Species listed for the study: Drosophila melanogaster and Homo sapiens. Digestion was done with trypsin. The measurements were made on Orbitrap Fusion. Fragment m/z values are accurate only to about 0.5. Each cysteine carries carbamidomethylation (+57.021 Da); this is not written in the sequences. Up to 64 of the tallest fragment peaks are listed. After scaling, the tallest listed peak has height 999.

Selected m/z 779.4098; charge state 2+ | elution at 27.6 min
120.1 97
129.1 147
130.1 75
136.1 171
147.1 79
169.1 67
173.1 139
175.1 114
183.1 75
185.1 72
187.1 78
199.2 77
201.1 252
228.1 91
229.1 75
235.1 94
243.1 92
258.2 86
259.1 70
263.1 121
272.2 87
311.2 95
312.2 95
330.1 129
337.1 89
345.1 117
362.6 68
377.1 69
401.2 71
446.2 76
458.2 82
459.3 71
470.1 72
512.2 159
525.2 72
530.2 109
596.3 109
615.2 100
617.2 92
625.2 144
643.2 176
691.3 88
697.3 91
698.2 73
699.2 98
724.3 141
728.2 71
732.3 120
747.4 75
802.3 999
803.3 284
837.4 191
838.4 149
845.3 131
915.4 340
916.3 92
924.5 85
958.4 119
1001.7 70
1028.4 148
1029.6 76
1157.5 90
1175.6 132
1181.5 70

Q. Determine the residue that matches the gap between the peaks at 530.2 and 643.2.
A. Gap 113.0: leucine or isoleucine (L/I), residue mass 113.1.

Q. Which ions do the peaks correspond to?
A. 173.1 a2, 175.1 y1, 183.1 b2-H2O, 201.1 b2, 272.2 b3, 377.1 y3, 401.2 b4, 458.2 y8++, 512.2 b5-H2O, 530.2 b5, 615.2 a6, 625.2 b6-H2O, 643.2 b6, 802.3 y7, 803.3 y7 13C, 915.4 y8, 916.3 y8 13C, 1028.4 y9, 1029.6 y9 13C, 1157.5 y10, 1181.5 b11

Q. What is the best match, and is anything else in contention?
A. SLAEELLPTNISDR, 0.99

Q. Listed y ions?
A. y1, y3, y7, y8, y9 and y10.